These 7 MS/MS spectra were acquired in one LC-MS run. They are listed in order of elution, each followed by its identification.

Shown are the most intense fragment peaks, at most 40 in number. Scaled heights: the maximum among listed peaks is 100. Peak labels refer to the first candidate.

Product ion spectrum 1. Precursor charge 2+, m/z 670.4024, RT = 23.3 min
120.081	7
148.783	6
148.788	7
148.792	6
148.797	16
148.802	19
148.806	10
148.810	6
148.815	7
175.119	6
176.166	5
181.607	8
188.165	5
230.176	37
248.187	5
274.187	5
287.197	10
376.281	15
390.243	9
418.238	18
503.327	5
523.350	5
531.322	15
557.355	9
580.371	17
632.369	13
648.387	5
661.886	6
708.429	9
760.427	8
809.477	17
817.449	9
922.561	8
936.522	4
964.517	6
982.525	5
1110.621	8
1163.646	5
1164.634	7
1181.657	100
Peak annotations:
| m/z | ion |
|---|---|
| 120.081 | F immonium |
| 287.197 | b1 |
| 376.281 | y1 |
| 390.243 | a2 |
| 418.238 | b2 |
| 503.327 | a3 |
| 523.350 | y2 |
| 531.322 | b3 |
| 580.371 | y3 |
| 632.369 | b4 |
| 661.886 | prec-NH3++ |
| 708.429 | y4 |
| 760.427 | b5 |
| 809.477 | y5 |
| 817.449 | b6 |
| 922.561 | y6 |
| 936.522 | a7 |
| 964.517 | b7 |
Rank 1: [TMT6plex]-GMLTQGFK[TMT6plex] 99%

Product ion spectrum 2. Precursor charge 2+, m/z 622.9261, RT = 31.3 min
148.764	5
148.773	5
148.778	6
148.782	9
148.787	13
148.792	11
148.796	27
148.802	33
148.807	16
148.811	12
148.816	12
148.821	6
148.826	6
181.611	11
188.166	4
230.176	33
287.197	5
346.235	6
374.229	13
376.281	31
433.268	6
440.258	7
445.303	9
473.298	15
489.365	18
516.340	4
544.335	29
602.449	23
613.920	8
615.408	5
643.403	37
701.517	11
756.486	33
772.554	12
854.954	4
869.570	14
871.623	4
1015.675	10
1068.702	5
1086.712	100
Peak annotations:
| m/z | ion |
|---|---|
| 287.197 | b1 |
| 346.235 | a2 |
| 374.229 | b2 |
| 376.281 | y1 |
| 445.303 | a3 |
| 473.298 | b3 |
| 489.365 | y2 |
| 516.340 | a4 |
| 544.335 | b4 |
| 602.449 | y3 |
| 613.920 | prec-H2O++ |
| 615.408 | a5 |
| 643.403 | b5 |
| 701.517 | y4 |
| 756.486 | b6 |
| 772.554 | y5 |
| 869.570 | b7 |
| 871.623 | y6 |
Rank 1: [TMT6plex]-GSVAVLIK[TMT6plex] 99%

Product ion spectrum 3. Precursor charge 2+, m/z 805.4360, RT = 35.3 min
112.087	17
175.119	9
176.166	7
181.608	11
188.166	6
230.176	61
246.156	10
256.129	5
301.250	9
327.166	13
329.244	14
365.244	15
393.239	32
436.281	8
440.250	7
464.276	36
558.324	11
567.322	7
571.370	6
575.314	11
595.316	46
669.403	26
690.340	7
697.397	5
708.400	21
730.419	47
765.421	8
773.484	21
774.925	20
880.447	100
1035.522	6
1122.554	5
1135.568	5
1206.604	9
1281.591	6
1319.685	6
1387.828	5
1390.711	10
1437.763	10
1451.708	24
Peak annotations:
| m/z | ion |
|---|---|
| 112.087 | R-NH3 immonium |
| 175.119 | y1 |
| 246.156 | y2 |
| 571.370 | b3 |
| 575.314 | y5 |
| 690.340 | y6 |
| 1035.522 | b7 |
| 1122.554 | b8 |
| 1281.591 | y11 |
Rank 1: [TMT6plex]-VIEFSDDSIEAR 90%

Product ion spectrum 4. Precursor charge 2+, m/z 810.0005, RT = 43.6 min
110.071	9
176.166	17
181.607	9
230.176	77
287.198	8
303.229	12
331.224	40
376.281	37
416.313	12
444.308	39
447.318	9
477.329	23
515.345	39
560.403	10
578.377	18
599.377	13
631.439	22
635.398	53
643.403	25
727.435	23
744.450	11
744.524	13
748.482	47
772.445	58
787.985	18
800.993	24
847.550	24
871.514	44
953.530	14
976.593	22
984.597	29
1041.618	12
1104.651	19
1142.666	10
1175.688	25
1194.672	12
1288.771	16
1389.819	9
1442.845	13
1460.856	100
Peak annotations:
| m/z | ion |
|---|---|
| 303.229 | a1 |
| 331.224 | b1 |
| 376.281 | y1 |
| 416.313 | a2 |
| 444.308 | b2 |
| 477.329 | y2 |
| 515.345 | b3 |
| 578.377 | y3 |
| 635.398 | y4 |
| 643.403 | b4 |
| 744.450 | a5 |
| 748.482 | y5 |
| 772.445 | b5 |
| 800.993 | prec-H2O++ |
| 847.550 | y6 |
| 871.514 | b6 |
| 976.593 | y7 |
| 984.597 | b7 |
| 1041.618 | b8 |
| 1104.651 | y8 |
| 1142.666 | b9 |
| 1175.688 | y9 |
| 1288.771 | y10 |
Rank 1: [TMT6plex]-TLAQEVLGTTK[TMT6plex] 99%

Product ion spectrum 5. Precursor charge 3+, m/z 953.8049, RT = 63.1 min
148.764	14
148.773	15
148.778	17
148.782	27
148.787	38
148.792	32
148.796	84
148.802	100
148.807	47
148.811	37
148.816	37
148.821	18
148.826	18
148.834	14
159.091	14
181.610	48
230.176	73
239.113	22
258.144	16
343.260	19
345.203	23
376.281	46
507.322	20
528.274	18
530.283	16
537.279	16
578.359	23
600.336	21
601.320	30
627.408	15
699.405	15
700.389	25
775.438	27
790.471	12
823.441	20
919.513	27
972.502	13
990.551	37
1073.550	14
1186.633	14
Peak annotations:
| m/z | ion |
|---|---|
| 376.281 | y1 |
| 507.322 | y2 |
| 578.359 | y3 |
| 600.336 | b4 |
| 699.405 | b5 |
| 823.441 | y6 |
| 919.513 | y7-NH3 |
Rank 1: [TMT6plex]-NGQAVGTNTIGSSEAC[Carbamidomethyl]M[Oxidation]LGGMAMK[TMT6plex] 85%

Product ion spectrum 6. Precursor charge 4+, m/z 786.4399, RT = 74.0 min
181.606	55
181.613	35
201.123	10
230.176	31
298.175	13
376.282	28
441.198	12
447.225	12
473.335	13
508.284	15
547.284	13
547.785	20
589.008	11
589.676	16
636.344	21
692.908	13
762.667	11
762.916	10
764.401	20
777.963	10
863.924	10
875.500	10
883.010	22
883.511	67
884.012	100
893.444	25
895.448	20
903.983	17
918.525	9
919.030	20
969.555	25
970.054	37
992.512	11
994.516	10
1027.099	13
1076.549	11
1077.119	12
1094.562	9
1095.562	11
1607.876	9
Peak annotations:
| m/z | ion |
|---|---|
| 376.282 | y1 |
| 508.284 | b2 |
| 589.008 | y14+++ |
| 636.344 | b3 |
| 764.401 | b4 |
| 883.010 | y14++ |
| 893.444 | b5 |
| 918.525 | y15++ |
| 919.030 | y15++ 13C |
| 992.512 | b6 |
| 1076.549 | b7-NH3 |
Rank 1: [TMT6plex]-MFQQEVTITAPNGLHTRPAAQFVK[TMT6plex] 90%

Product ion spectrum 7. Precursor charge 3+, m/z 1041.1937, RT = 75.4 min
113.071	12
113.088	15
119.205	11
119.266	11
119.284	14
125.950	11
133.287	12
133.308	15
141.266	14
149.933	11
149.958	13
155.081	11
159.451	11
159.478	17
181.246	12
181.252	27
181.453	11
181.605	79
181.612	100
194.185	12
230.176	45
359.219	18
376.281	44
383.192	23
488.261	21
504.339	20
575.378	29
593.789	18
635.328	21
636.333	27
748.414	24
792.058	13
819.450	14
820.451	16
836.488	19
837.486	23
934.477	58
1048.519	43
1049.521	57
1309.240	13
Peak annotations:
| m/z | ion |
|---|---|
| 359.219 | b1 |
| 376.281 | y1 |
| 488.261 | b2 |
| 504.339 | y2 |
| 575.378 | y3 |
| 635.328 | b3 |
| 748.414 | b4 |
| 819.450 | b5 |
| 836.488 | y5 |
| 934.477 | b6 |
| 1048.519 | b7 |
Rank 1: [TMT6plex]-EEFLADNPGIDAEDANVQQFNAQK[TMT6plex] 90%

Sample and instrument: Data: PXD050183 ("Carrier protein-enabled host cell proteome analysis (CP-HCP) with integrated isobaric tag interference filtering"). The sample material stems from Escherichia coli. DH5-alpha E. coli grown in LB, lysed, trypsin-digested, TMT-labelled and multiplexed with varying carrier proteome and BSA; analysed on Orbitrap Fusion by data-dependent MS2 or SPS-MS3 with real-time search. Sample details: strain: DH5-alpha; material: cell lysate digest; medium: LB broth. Enzyme: trypsin. Which instrument and fragmentation? Orbitrap Fusion and HCD.